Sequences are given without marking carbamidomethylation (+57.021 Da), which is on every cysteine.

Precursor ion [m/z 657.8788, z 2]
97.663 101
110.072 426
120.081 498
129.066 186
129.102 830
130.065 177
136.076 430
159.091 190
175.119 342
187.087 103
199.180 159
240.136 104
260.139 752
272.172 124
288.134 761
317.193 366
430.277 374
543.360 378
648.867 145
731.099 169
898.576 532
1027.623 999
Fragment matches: [(159.091, "immonium W"), (175.119, "y1"), (260.139, "a2"), (288.134, "b2"), (317.193, "y3"), (430.277, "y4"), (543.360, "y5"), (898.576, "y7"), (1027.623, "y8")]
Candidate peptides:
1) TWEK[+114.0429]LLLAAR (prob. 99%)
Molecular formula: C60H99N17O16
Monoisotopic mass: 1313.7456 Da
Error: -1.9 ppm
Explained intensity: 58%
Cleavages seen: 6 of 9
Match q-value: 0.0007
Species: Mus musculus
Observed mass: 1313.743 Da
Residues the ladder does not order: T1-W2, K4-L5

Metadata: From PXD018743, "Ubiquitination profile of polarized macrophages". Species: Mus musculus. Sample conditions: material: macrophages; treatment: vehicle (PBS); extract: K-ε-GG ubiquitin remnant peptide enrichment. The protease here was trypsin. Note that the data were acquired on Q Exactive with HCD fragmentation.